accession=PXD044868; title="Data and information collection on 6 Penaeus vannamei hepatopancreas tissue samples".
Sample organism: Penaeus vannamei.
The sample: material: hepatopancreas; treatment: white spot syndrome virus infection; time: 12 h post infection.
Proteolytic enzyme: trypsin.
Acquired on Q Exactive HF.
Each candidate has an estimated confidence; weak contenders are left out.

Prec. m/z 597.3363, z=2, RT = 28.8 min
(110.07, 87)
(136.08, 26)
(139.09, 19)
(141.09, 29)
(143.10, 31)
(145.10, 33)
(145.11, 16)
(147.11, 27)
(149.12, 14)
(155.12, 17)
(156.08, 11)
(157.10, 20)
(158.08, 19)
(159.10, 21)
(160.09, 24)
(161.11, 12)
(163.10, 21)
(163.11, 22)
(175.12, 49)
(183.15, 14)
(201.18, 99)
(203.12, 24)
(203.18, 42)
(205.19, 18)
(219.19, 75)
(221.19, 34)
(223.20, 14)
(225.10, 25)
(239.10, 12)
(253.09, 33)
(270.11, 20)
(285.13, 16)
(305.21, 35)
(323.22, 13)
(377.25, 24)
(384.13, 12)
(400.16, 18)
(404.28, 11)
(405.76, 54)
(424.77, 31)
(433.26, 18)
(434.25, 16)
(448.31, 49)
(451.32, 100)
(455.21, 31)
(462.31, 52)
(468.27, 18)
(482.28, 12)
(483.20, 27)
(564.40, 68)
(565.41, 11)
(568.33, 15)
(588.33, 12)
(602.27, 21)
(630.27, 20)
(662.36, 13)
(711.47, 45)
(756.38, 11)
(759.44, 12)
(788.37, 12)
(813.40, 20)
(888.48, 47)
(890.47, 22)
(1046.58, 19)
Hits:
* VMDHFIK[iTRAQ8plex] 0.98
Calculated mass: 1192.6581 Da | Share of listed intensity explained: 28% | Bond coverage: 5 of 6 | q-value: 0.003 | Precursor neutral mass: 1192.658 Da | Residues the ladder does not order: V1-M2
Assigned peaks:
(110.07, 87) "immonium H"
(136.08, 26) "none"
(139.09, 19) "none"
(141.09, 29) "none"
(143.10, 31) "none"
(145.10, 33) "none"
(145.11, 16) "none"
(147.11, 27) "none"
(149.12, 14) "none"
(155.12, 17) "none"
(156.08, 11) "none"
(157.10, 20) "none"
(158.08, 19) "none"
(159.10, 21) "none"
(160.09, 24) "none"
(161.11, 12) "none"
(163.10, 21) "none"
(163.11, 22) "none"
(175.12, 49) "none"
(183.15, 14) "none"
(201.18, 99) "none"
(203.12, 24) "a2"
(203.18, 42) "none"
(205.19, 18) "none"
(219.19, 75) "none"
(221.19, 34) "none"
(223.20, 14) "none"
(225.10, 25) "none"
(239.10, 12) "none"
(253.09, 33) "none"
(270.11, 20) "none"
(285.13, 16) "none"
(305.21, 35) "none"
(323.22, 13) "none"
(377.25, 24) "none"
(384.13, 12) "internal-MDH"
(400.16, 18) "internal-DHF"
(404.28, 11) "none"
(405.76, 54) "none"
(424.77, 31) "y4²⁺"
(433.26, 18) "none"
(434.25, 16) "none"
(448.31, 49) "none"
(451.32, 100) "y1"
(455.21, 31) "a4"
(462.31, 52) "none"
(468.27, 18) "none"
(482.28, 12) "y5²⁺"
(483.20, 27) "b4"
(564.40, 68) "y2"
(565.41, 11) "none"
(568.33, 15) "none"
(588.33, 12) "prec-H2O²⁺"
(602.27, 21) "a5"
(630.27, 20) "b5"
(662.36, 13) "none"
(711.47, 45) "y3"
(756.38, 11) "none"
(759.44, 12) "none"
(788.37, 12) "none"
(813.40, 20) "none"
(888.48, 47) "none"
(890.47, 22) "none"
(1046.58, 19) "none"